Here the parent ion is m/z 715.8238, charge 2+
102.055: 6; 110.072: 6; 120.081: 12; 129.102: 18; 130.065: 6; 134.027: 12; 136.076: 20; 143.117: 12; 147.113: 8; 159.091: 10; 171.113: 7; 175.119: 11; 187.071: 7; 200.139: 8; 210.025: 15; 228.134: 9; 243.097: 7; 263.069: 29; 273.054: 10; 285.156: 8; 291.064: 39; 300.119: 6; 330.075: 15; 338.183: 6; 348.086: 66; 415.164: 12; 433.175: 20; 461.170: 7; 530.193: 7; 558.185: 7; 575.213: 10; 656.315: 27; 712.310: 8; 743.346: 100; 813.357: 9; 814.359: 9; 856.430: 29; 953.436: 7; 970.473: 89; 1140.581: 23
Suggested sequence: C(cam)EGINISGNFYR isolated at M+1
How sure: possible, 55%
Alternative assignments: C(cam)EGIN(deam)ISGNFYR (unlikely, 35%)
Either deamidation, or the instrument picked a heavier isotope.
Protein: Large ribosomal subunit protein uL13 (RPL13A, P40429) | Protein positions: 38-49
Fragment assignments for the leading candidate:
102.055: imm E
120.081: imm F
136.076: imm Y
143.117: int. GI-CO
171.113: int. GI
175.119: y1
187.071: int. EG
200.139: int. IN-CO
228.134: int. IN
285.156: int. GIN
338.183: y2
656.315: y5
743.346: y6
813.357: b8-H2O
814.359: b8-H2O iso1
856.430: y7
970.473: y8
1140.581: y10

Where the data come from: Biological source: Homo sapiens. Recorded for this sample: strain: HUVEC; material: endothelial cell lysate immunoprecipitate; genotype: p130Cas 15F mutant overexpression; treatment: VEGF; time: 30 min; extract: p130Cas IP; method: nanoLC-MS/MS Q Exactive, label-free DDA. The protein sample was treated with trypsin for digestion. Peptides were fragmented with HCD.